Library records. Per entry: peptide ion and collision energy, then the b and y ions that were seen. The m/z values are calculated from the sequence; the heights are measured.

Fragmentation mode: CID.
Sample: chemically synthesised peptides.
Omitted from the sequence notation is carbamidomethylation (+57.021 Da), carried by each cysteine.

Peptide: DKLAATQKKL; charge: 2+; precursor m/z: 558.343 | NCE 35
[244.13,140] = b2
[260.20,180] = y2
[344.72,10] = y6 2+
[357.21,100] = b3
[364.70,10] = b7 2+
[388.29,70] = y3
[428.25,70] = b4
[436.78,140] = y8 2+
[492.80,999] = b9 2+
[499.29,190] = b5
[500.83,719] = y9 2+
[516.35,80] = y4
[600.34,50] = b6
[617.40,130] = y5
[688.44,200] = y6
[728.39,70] = b7
[759.47,330] = y7
[856.49,250] = b8
[872.56,350] = y8
[984.58,40] = b9

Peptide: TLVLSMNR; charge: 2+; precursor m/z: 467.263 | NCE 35
[215.14,649] = b2
[289.16,50] = y2
[310.66,10] = y5 2+
[314.21,500] = b3
[360.20,160] = y6 2+
[416.74,20] = y7 2+
[420.20,180] = y3
[427.29,240] = b4
[507.23,609] = y4
[514.32,90] = b5
[620.32,909] = y5
[645.36,20] = b6
[719.39,999] = y6

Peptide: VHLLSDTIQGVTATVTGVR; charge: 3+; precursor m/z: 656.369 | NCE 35
[216.63,20] = y4 2+
[237.13,40] = b2
[274.19,70] = y2
[275.67,10] = b5 2+
[316.69,20] = y6 2+
[331.21,460] = y3
[333.18,20] = b6 2+
[350.22,50] = b3
[352.21,10] = y7 2+
[383.71,50] = b7 2+
[402.73,50] = y8 2+
[432.26,659] = y4
[440.25,90] = b8 2+
[452.27,30] = y9 2+
[463.30,40] = b4
[480.78,40] = y10 2+
[504.28,190] = b9 2+
[531.32,380] = y5
[532.79,320] = b10 2+
[544.81,290] = y11 2+
[550.33,50] = b5
[582.32,460] = b11 2+
[601.35,110] = y12 2+
[632.37,949] = y6
[665.36,50] = b6
[668.37,160] = b13 2+
[703.41,430] = y7
[709.39,20] = y14 2+
[718.89,260] = b14 2+
[752.90,50] = y15 2+
[766.41,130] = b7
[768.43,400] = b15 2+
[804.46,719] = y8
[809.44,180] = y16 2+
[818.95,999] = b16 2+
[847.46,200] = b17 2+
[865.99,60] = y17 2+
[879.49,280] = b8
[896.99,320] = b18 2+
[903.53,70] = y9
[934.52,60] = y18 2+
[960.55,170] = y10
[1007.55,80] = b9
[1064.57,70] = b10
[1088.61,30] = y11
[1163.64,60] = b11

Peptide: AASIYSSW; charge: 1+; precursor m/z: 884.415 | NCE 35
[292.13,196] = y2
[343.20,137] = b4
[379.16,59] = y3
[506.26,823] = b5
[542.22,881] = y4
[593.29,588] = b6
[655.31,313] = y5
[680.33,999] = b7
[742.34,372] = y6
[813.38,39] = y7